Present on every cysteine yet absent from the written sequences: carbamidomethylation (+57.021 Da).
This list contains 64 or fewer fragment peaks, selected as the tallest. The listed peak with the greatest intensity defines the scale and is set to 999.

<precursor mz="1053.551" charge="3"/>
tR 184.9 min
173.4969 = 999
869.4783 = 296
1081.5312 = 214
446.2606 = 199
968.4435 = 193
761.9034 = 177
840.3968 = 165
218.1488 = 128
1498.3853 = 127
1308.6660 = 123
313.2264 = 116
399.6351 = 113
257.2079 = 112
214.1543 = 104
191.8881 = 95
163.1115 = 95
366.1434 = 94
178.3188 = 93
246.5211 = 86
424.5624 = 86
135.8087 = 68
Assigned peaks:
218.1488 y2
446.2606 y4
840.3968 y7
968.4435 y8
1081.5312 y9
1308.6660 y11
313.2264 b3
869.4783 b9
761.9034 b15++
Shortlist:
* KALPGDSSLPTDVQLVTQQVIQCAYDIAK [strong, 90%]
Modifications: only the fixed ones
Intensity explained: 44%
Source protein: ARF GTPase-activating protein GIT2 (Git2, Q9JLQ2)
Species: Mus musculus
Neutral mass: 3157.631 Da
Order not fixed by the main ion series: K1-L3, P4-L9, P10-L15, V16-Q18, Q19-V20, C23-Y25, D26-I27, A28-K29

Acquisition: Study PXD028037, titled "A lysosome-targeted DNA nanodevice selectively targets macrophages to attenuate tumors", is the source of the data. The material is from Mus musculus. Enzyme: trypsin. Which instrument and fragmentation? Orbitrap Fusion Lumos and HCD.